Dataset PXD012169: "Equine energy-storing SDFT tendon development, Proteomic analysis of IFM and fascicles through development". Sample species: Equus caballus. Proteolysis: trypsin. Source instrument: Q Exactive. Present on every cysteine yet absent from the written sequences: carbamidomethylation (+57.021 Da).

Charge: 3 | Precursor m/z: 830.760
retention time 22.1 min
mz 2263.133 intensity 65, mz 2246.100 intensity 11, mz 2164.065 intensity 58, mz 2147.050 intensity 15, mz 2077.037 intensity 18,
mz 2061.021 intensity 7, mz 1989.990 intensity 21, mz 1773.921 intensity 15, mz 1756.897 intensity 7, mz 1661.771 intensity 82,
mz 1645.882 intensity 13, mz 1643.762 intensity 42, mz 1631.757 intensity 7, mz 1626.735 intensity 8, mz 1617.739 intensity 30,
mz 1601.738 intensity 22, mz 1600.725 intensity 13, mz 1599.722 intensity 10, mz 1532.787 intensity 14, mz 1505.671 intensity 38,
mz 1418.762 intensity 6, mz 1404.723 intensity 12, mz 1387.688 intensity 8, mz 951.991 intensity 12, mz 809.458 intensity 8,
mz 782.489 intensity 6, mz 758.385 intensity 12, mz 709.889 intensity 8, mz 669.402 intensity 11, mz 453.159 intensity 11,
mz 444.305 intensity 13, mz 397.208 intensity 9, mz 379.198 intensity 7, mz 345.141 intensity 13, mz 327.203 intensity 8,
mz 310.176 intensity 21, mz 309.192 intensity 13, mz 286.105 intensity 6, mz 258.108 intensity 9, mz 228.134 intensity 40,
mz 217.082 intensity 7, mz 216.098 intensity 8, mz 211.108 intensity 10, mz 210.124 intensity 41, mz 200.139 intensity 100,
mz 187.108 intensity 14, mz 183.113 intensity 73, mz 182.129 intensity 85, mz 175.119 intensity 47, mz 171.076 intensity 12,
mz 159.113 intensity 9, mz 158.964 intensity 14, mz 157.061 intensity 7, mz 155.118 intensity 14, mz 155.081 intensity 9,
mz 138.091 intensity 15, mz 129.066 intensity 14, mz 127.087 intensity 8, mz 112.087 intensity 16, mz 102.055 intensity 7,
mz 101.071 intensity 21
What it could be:
  QVVSSSEQLQSCQTEIIELRR (99%)
Mods: only the fixed ones | Chemical formula: C102H176N32O38S | Theoretical neutral mass: 2489.2544 Da | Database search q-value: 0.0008 | Order not fixed by the main ion series: Q1-V2, S11-E18, L19-R20
What each peak is: 175.12 is y_1 +R, 444.31 is y_3 +LR, 1404.72 is y_11, 1532.79 is y_12 +Q, 1645.88 is y_13 +L, 1773.92 is y_14 +Q, 951.99 is y_15++ +E, 1989.99 is y_16 +S, 2077.04 is y_17 +S, 2164.07 is y_18 +S, 2263.13 is y_19 +V, 228.13 is b_2 +QV, 327.20 is b_3 +V, 669.40 is y_5-NH3, 782.49 is y_6-NH3, 1387.69 is y_11-NH3, 758.39 is y_12-NH3++, 1756.90 is y_14-NH3, 2147.05 is y_18-NH3, 2246.10 is y_19-NH3, 210.12 is b_2-H2O, 211.11 is b_2-NH3, 309.19 is b_3-H2O, 310.18 is b_3-NH3, 397.21 is b_4-NH3, 101.07 is a_1, 200.14 is a_2, 159.11 is VS-CO internal, 187.11 is VS internal, 216.10 is QS internal, 217.08 is SE internal, 258.11 is EQ internal, 345.14 is SEQ internal, 102.06 is immonium E, 112.09 is immonium R-NH3